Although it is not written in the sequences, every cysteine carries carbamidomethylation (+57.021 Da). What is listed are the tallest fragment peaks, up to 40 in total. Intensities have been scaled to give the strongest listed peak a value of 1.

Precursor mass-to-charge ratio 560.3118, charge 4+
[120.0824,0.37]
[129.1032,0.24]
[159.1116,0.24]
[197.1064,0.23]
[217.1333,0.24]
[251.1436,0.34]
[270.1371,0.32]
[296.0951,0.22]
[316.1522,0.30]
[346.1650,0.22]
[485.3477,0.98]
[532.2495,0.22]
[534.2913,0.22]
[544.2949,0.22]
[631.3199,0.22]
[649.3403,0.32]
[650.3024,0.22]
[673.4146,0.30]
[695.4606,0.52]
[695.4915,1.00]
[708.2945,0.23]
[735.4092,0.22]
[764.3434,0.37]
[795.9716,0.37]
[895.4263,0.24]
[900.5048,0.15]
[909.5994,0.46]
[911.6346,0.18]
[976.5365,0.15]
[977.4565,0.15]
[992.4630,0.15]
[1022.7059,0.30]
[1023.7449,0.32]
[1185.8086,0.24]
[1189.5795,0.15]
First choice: VSVTFDPFCYLTLPLPLKK
Assignment confidence: 90%
Cleavages seen: 6 of 18
Protein match: Ubiquitin carboxyl-terminal hydrolase 4 (USP4, Q13107)
Location: 467-485
Taxon: Homo sapiens
Measured neutral mass: 2237.218 Da
Explained peaks: 120.08 (imm(F)), 129.10 (y1-H2O), 159.11 (a2), 485.35 (y4), 534.29 (b5), 631.32 (b6-H2O), 673.41 (y11 2+), 695.49 (y6), 909.60 (y8), 1022.71 (y9)

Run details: Biological source: Homo sapiens. Raw data were re-searched with three search engines and a combined score under target-decoy FDR control. Runs are repeated analyses of the same fibroblast line, with no experimental groups. Proteolytic enzyme: trypsin. Run on TripleTOF 5600.